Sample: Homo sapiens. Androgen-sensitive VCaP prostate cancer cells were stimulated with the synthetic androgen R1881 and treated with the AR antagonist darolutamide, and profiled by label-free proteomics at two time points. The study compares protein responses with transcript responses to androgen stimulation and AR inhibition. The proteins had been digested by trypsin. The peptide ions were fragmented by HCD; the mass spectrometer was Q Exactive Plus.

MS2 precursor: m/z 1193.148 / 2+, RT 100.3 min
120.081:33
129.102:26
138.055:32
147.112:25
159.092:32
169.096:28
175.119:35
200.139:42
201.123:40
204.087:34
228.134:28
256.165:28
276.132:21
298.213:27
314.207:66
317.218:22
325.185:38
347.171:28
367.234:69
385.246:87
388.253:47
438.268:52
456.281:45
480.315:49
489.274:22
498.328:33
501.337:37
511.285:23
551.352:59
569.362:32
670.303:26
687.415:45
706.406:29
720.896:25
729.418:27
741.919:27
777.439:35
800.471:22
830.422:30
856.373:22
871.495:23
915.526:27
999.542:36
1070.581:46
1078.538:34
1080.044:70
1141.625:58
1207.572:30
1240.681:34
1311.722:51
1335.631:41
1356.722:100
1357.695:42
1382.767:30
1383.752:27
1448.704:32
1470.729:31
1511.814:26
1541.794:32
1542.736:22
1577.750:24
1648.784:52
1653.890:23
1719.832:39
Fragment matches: 147.112 (y1 +K) | 317.218 (y3 +AV) | 388.253 (y4 +A) | 501.337 (y5 +L) | 687.415 (y6 +W) | 1356.722 (y12) | 1541.794 (y14 +AN) | 201.123 (b2 +SI) | 314.207 (b3 +L) | 385.246 (b4 +A) | 498.328 (b5 +L) | 569.362 (b6 +A) | 915.526 (b9 +FQA) | 1240.681 (b12 +NPN) | 129.102 (y1-H2O) | 367.234 (b4-H2O) | 480.315 (b5-H2O) | 551.352 (b6-H2O) | 256.165 (internal ALA) | 298.213 (internal ILA) | 347.171 (internal AFQ) | 670.303 (internal PNSEEI) | 120.081 (imm F) | 159.092 (imm W)
Peptide call: SILALAFQANPNSEEIWLAAVK [99%]
Molecular formula: C110H173N27O32; Bonds covered: 14 of 21; Protein match: Pre-mRNA-processing factor 6 (PRPF6, O94906); Taxon: Homo sapiens; Neutral mass: 2384.281 Da